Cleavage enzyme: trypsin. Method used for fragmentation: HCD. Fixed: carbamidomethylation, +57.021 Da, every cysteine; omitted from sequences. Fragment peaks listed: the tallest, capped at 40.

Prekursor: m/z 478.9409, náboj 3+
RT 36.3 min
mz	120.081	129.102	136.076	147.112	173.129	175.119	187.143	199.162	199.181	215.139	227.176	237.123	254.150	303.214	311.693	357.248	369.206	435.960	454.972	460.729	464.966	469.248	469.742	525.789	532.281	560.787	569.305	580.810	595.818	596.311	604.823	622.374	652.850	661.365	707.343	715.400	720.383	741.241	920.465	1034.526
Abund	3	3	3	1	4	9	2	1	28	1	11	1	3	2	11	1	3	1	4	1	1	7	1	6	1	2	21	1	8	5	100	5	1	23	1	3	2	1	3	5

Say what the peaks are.
  175.119 y1 +R
  303.214 y2 +K
  622.374 y4 +YR
  311.693 y4²⁺
  369.206 y5²⁺ +D
  469.248 y7²⁺ +AE
  525.789 y8²⁺ +I
  569.305 y9²⁺ +S
  604.823 y10²⁺ +A
  661.365 y11²⁺ +L
  227.176 b2 +LL
  720.383 y5-NH3
  920.465 y7-NH3
  460.729 y7-NH3²⁺
  560.787 y9-NH3²⁺
  595.818 y10-H2O²⁺
  596.311 y10-NH3²⁺
  652.850 y11-NH3²⁺
  199.181 a2
  136.076 imm. Y

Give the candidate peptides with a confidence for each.
LLASIAEDYRKR (firm)

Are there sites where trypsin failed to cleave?
The missed-cleavage count is 2, with no cut after R10 and K11.

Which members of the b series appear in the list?
b2.

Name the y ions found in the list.
y1, y2, y4, y5, y7, y8, y9, y10 and y11.

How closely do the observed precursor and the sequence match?
The error is +1.3 ppm, given a calculated m/z of 478.9403.